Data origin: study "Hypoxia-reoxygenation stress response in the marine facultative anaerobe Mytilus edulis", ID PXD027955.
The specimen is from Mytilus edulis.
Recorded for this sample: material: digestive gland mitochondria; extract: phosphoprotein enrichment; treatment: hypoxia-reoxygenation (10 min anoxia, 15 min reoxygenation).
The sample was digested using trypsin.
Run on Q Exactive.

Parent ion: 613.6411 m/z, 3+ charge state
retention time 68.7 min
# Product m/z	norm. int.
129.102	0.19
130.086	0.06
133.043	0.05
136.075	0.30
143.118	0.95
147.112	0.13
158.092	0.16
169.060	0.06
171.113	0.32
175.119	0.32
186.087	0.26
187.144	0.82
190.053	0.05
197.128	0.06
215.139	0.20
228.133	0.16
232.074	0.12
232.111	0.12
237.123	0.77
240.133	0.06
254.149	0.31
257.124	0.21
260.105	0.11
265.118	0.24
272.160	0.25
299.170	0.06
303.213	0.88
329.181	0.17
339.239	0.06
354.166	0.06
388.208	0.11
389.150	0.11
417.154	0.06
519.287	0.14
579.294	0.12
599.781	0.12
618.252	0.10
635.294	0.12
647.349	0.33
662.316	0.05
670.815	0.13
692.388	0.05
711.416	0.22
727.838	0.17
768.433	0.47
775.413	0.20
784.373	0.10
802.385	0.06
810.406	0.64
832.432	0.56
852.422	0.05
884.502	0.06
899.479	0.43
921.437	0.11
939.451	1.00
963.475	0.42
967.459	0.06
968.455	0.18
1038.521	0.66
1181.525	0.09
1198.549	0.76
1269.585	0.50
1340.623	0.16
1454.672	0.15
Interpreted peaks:
y7: 939.45
a2: 143.12
y2: 303.21
internal IT-CO: 187.14
y9: 1198.55
y8: 1038.52
y6: 810.41
y10: 1269.59
y5: 647.35
y1: 175.12
b2: 171.11
b3-H2O: 254.15
imm. Y: 136.08
internal NA: 186.09
b3: 272.16
internal NAA: 257.12
internal IT: 215.14
y12++: 727.84
internal TIN: 329.18
y11: 1340.62
y1-NH3: 158.09
internal IN: 228.13
y12: 1454.67
y4: 519.29
y11++: 670.82
internal C[+57.0215]V-CO: 232.11
y9++: 599.78
internal AC[+57.0215]: 232.07
y10++: 635.29
internal C[+57.0215]V: 260.11
y7-H2O: 921.44
internal C[+57.0215]VE: 389.15
y13++: 784.37
y9-NH3: 1181.53
internal IT-H2O: 197.13
internal NAAC[+57.0215]: 417.15
internal INA: 299.17
imm. C(cam): 133.04
ID: GITINAAC[+57.0215]VEYQTDKR
Estimated probability: 99%
Mods: carbamidomethylation on C8 | Chemical formula: C77H127N23O27S | Calculated monoisotopic mass: 1837.8992 Da | Matched intensity: 70% | Species: Mytilus edulis | Observed mass: 1837.901 Da | Order not fixed by the main ion series: G1-I2, T13-D14